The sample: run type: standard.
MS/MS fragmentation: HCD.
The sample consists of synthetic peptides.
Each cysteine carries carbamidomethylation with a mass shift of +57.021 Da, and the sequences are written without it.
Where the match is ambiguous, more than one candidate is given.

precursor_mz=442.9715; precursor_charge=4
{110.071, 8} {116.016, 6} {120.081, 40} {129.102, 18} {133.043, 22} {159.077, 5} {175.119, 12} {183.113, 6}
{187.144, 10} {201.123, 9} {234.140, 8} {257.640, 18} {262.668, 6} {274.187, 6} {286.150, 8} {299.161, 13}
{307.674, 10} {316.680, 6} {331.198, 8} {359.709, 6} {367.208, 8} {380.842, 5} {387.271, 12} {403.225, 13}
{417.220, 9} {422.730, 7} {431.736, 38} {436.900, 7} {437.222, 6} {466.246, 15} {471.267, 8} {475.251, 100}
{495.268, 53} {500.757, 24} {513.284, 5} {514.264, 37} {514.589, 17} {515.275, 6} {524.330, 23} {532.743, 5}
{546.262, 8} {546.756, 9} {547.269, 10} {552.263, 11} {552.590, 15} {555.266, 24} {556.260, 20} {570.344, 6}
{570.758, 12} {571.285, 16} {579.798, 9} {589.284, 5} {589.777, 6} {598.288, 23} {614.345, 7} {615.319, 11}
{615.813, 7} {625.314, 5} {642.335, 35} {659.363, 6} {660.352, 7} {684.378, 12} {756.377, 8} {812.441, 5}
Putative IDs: {"EVRQFCSGSGHHLVR": "99%"}
PTMs: only the fixed ones; Formula: C74H117N27O22S; Calculated monoisotopic mass: 1767.8587 Da; Error: -1.0 ppm; Bonds covered: 11 of 14
Assignments:
{110.071, 8} [imm H] {116.016, 6} [?] {120.081, 40} [imm F] {129.102, 18} [?] {133.043, 22} [imm C(cam)] {159.077, 5} [?] {175.119, 12} [y1] {183.113, 6} [?]
{187.144, 10} [?] {201.123, 9} [a2] {234.140, 8} [?] {257.640, 18} [?] {262.668, 6} [y4²⁺] {274.187, 6} [y2] {286.150, 8} [?] {299.161, 13} [?]
{307.674, 10} [?] {316.680, 6} [?] {331.198, 8} [y5²⁺] {359.709, 6} [y6²⁺] {367.208, 8} [b3-H2O] {380.842, 5} [?] {387.271, 12} [y3] {403.225, 13} [y7²⁺]
{417.220, 9} [?] {422.730, 7} [y8-H2O²⁺] {431.736, 38} [y8²⁺] {436.900, 7} [?] {437.222, 6} [?] {466.246, 15} [y9-H2O²⁺] {471.267, 8} [?] {475.251, 100} [y9²⁺]
{495.268, 53} [b4-H2O] {500.757, 24} [?] {513.284, 5} [b4] {514.264, 37} [?] {514.589, 17} [?] {515.275, 6} [?] {524.330, 23} [y4] {532.743, 5} [?]
{546.262, 8} [y10-H2O²⁺] {546.756, 9} [y10-NH3²⁺] {547.269, 10} [?] {552.263, 11} [?] {552.590, 15} [?] {555.266, 24} [y10²⁺] {556.260, 20} [?] {570.344, 6} [?]
{570.758, 12} [?] {571.285, 16} [?] {579.798, 9} [?] {589.284, 5} [?] {589.777, 6} [?] {598.288, 23} [?] {614.345, 7} [?] {615.319, 11} [?]
{615.813, 7} [?] {625.314, 5} [?] {642.335, 35} [b5-H2O] {659.363, 6} [?] {660.352, 7} [b5] {684.378, 12} [?] {756.377, 8} [?] {812.441, 5} [?]